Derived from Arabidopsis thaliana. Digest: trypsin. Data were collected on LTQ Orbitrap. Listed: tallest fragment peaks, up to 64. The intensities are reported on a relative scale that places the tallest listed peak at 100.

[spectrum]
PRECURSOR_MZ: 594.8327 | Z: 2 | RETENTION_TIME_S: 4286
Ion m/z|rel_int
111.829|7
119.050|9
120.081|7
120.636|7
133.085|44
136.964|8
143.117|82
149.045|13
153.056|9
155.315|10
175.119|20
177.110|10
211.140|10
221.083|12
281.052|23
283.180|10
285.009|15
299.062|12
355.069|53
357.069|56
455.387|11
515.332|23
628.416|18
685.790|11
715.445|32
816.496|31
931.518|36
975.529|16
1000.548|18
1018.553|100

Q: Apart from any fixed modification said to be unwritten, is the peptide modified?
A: No, nothing to report.

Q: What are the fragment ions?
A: 175.119 y1 +R | 515.332 y4 +QLV | 628.416 y5 +I | 715.445 y6 +S | 816.496 y7 +T | 931.518 y8 +D | 1018.553 y9 +S | 1000.548 y9-H2O | 143.117 a2

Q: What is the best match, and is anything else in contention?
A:
1. GISDTSIQLVR (near certain)

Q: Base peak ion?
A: The peak at m/z 1018.553 is y9: the last 9 residues (SDTSIQLVR), charge 1+.

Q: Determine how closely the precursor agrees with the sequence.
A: Referenced to the computed m/z of 594.8328, the error is -0.1 ppm.

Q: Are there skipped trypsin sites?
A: No.

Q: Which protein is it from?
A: DNA-directed RNA polymerase subunit beta'' (rpoC2, P56764), residues 824 to 834.